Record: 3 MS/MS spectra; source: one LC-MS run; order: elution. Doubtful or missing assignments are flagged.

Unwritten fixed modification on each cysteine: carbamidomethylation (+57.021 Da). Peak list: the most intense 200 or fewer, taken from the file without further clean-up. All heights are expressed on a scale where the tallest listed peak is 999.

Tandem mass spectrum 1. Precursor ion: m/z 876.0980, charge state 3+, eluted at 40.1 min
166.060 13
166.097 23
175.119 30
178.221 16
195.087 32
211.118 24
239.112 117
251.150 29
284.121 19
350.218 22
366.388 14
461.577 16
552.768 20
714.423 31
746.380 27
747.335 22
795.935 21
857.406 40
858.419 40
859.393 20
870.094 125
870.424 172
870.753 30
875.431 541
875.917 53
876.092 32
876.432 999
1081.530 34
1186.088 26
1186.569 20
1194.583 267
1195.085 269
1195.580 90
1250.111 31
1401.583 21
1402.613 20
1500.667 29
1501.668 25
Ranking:
1. HTPEGQEAADRDEVYTIPNSLKR, low
Neutral mass: 2625.272 Da
Interpreted peaks:
175.12  y1+
714.42  y6+
795.94  y13++
1081.53  y19++
1194.58  y21++
239.11  b2+
1186.09  y21-NH3++
211.12  a2+
870.09  precursor-H2O+++
876.09  precursor+++
284.12  internal PEG
870.42  precursor-H2O+++ isotope
870.75  precursor-H2O+++ 2nd isotope
1195.09  y21++ isotope
1195.58  y21++ 2nd isotope

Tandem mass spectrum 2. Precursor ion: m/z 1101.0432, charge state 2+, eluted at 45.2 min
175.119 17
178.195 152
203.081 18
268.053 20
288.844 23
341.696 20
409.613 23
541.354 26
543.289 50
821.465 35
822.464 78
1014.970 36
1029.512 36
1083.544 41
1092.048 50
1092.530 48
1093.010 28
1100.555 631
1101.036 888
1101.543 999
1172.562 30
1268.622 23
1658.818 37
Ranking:
1. LVSSLREEDEYSIHPPSSR, low
Neutral mass: 2200.072 Da
Interpreted peaks:
175.12  y1+
543.29  y5+
1172.56  y10+
1029.51  b9+
1658.82  b14+
1092.05  precursor-H2O++
1092.53  precursor-NH3++

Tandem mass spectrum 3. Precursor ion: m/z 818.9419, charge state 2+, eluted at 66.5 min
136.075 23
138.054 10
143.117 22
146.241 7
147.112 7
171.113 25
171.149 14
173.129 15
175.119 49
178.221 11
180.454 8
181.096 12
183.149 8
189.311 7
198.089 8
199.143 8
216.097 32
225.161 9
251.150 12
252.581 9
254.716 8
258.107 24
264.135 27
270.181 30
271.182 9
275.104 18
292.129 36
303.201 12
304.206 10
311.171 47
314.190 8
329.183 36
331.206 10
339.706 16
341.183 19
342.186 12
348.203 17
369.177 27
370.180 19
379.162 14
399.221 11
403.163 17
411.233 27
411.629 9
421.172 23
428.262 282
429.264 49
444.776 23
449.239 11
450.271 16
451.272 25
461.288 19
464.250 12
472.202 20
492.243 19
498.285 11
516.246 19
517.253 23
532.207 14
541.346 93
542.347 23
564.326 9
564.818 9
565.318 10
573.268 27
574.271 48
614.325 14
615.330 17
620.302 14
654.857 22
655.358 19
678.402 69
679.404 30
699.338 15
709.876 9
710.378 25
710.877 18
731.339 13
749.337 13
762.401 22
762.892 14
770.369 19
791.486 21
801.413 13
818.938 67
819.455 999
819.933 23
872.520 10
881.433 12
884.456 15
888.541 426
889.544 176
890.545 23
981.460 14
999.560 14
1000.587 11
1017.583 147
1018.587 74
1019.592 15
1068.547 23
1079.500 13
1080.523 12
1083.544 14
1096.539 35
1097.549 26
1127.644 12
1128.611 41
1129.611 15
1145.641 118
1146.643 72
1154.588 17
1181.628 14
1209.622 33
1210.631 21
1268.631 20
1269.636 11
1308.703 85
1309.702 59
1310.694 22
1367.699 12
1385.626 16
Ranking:
1. LSQYQEPLHLPGVR, very high
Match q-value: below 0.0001
Neutral mass: 1635.869 Da
Interpreted peaks:
175.12  y1+
331.21  y3+
428.26  y4+
541.35  y5+
678.40  y6+
791.49  y7+
888.54  y8+
444.78  y8++
1017.58  y9+
1145.64  y10+
1308.70  y11+
654.86  y11++
762.40  y13++
329.18  b3+
492.24  b4+
620.30  b5+
749.34  b6+
1096.54  b9+
1209.62  b10+
411.23  y4-NH3+
999.56  y9-H2O+
1128.61  y10-NH3+
564.33  y10-H2O++
564.82  y10-NH3++
709.88  y12-H2O++
710.38  y12-NH3++
311.17  b3-H2O+
731.34  b6-H2O+
173.13  a2+
464.25  a4+
1068.55  a9+
1181.63  a10+
818.94  precursor++
198.09  internal SQ-H2O
216.10  internal SQ
251.15  internal LH
258.11  internal QE
264.14  internal QY-CO
292.13  internal QY
348.20  internal PLH
379.16  internal SQY
403.16  internal YQE-H2O
421.17  internal YQE
461.29  internal PLHL
136.08  imm(Y)
429.26  y4+ isotope
542.35  y5+ isotope
565.32  y10-NH3++ isotope
655.36  y11++ isotope
679.40  y6+ isotope
710.88  y12-NH3++ isotope
889.54  y8+ isotope
890.55  y8+ 2nd isotope
1018.59  y9+ isotope
1019.59  y9+ 2nd isotope
1097.55  b9+ isotope
1129.61  y10-NH3+ isotope
1146.64  y10+ isotope
1210.63  b10+ isotope
1309.70  y11+ isotope
1310.69  y11+ 2nd isotope

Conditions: The material is from Homo sapiens. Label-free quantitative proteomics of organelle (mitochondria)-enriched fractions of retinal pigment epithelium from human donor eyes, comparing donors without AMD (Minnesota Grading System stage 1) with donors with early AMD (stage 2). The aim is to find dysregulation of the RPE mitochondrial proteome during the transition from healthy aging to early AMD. The sample: material: retinal pigment epithelium, organelle-enriched fraction; clinical group: no AMD (Minnesota Grading System stage 1). Protein cleavage by trypsin. Instrument for these spectra: Orbitrap Fusion Lumos.